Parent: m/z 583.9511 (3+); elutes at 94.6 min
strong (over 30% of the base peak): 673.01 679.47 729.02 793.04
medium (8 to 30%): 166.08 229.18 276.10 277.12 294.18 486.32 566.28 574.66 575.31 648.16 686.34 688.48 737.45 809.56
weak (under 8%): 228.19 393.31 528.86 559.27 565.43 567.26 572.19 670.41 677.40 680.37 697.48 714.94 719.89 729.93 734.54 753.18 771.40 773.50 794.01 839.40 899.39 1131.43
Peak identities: 166.08: y(1) +F, 294.18: y(2) +Q, 393.31: y(3) +V, 734.54: y(6) +DPE, 686.34: b(6), 773.50: b(7) +S, 1131.43: b(10) +KDD, 566.28: b(10)^2, 679.47: b(12)^2 +PE, 729.02: b(13)^2 +V, 793.04: b(14)^2 +Q, 276.10: y(2)-H2O, 670.41: b(12)-H2O^2, 719.89: b(13)-H2O^2
Sequence: C[+57.0215]VVVDISKDDPEVQF
Probability correct: 99%
Explained intensity: 55%
Cleavages seen: 7 of 14
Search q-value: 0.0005
Observed mass: 1748.831 Da
Peptide ends: one end was not made by the enzyme

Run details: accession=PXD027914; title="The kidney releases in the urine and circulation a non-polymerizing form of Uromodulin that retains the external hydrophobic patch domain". The specimen is from Homo sapiens. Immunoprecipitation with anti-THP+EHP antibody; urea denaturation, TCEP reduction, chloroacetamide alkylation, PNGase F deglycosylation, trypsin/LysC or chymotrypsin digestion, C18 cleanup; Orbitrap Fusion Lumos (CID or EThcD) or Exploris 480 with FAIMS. Digest: chymotrypsin. Frag. method: CID. MS2 resolution: low (0.5 m/z tolerance).